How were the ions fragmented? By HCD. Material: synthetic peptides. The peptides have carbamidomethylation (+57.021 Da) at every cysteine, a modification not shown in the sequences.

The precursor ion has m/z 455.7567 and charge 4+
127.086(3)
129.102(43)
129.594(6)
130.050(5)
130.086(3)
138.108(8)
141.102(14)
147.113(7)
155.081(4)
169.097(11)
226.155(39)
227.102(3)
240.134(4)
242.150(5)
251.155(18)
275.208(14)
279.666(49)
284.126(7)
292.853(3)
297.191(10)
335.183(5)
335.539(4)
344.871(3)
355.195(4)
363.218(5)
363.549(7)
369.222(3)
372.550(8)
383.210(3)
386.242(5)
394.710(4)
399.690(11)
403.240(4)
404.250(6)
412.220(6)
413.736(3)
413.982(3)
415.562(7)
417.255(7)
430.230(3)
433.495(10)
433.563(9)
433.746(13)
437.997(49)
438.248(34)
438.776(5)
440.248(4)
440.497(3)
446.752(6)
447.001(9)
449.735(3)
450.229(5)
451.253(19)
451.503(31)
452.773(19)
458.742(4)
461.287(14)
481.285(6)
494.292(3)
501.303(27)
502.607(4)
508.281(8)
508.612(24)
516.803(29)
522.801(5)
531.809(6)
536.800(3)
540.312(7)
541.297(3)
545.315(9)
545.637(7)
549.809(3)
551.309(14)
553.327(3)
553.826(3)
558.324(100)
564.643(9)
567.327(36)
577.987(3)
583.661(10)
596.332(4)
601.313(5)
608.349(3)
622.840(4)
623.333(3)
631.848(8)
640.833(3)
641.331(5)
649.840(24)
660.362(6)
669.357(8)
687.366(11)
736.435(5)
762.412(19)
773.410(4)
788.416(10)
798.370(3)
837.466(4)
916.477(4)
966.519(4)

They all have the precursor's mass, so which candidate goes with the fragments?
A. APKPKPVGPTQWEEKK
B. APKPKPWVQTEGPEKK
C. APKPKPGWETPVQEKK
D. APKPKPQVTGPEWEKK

B

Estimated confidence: 99%
Fragment assignments: 127.086 internal GP-CO | 129.102 y1-H2O | 129.594 y2-NH3++ | 130.086 y1-NH3 | 138.108 y2++ | 141.102 a2 | 147.113 y1 | 155.081 internal GP | 169.097 b2 | 226.155 internal PK | 227.102 internal PE | 242.150 y4-H2O++ | 251.155 y4++ | 275.208 y2 | 279.666 y5++ | 284.126 internal EGP | 297.191 b3 | 335.183 y6-H2O++ | 344.871 b9+++ | 355.195 internal PEK | 383.210 internal PWV | 386.242 y3-H2O | 394.710 y7++ | 403.240 b7++ | 404.250 y3 | 412.220 internal GPEK | 413.736 y14++++ | 413.982 y14++++ isotope | 433.563 y11+++ | 437.997 y15++++ | 438.248 y15++++ isotope | 449.735 y8-H2O++ | 450.229 y8-NH3++ | 451.253 prec-H2O++++ | 451.503 prec-NH3++++ | 452.773 b8++ | 458.742 y8++ | 501.303 y4 | 508.612 y13+++ | 516.803 b9++ | 540.312 y5-H2O | 541.297 y5-NH3 | 551.309 y14+++ | 558.324 y5 | 567.327 b10++ | 583.661 y15+++ | 601.313 y10++ | 622.840 b11-H2O++ | 623.333 b11-NH3++ | 631.848 b11++ | 640.833 y11-H2O++ | 641.331 y11-NH3++ | 649.840 y11++ | 660.362 b12++ | 669.357 y6-H2O | 687.366 y6 | 762.412 y13++ | 773.410 b14++ | 788.416 y7 | 916.477 y8